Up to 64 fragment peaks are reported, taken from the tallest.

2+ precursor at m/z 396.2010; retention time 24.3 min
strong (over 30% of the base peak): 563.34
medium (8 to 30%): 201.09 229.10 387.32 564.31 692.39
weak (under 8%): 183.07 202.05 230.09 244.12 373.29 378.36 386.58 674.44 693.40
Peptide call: VEGDFPK
Match confidence: 0.98
Elemental formula: C36H54N8O12
Calculated monoisotopic mass: 790.3861 Da
Matched intensity: 95%
Residues whose order the peaks leave open: G3-F5, P6-K7
Annotation: 201.09 a2, 229.10 b2, 244.12 y2, 387.32 precursor-H2O^2+, 563.34 y5, 564.31 y5 isotope, 692.39 y6, 693.40 y6 isotope

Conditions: Sample details: medium: YCFA medium. Enzymatic digestion was performed using trypsin. Which fragmentation method? CID. Expect fragment mass errors of up to 0.5 m/z.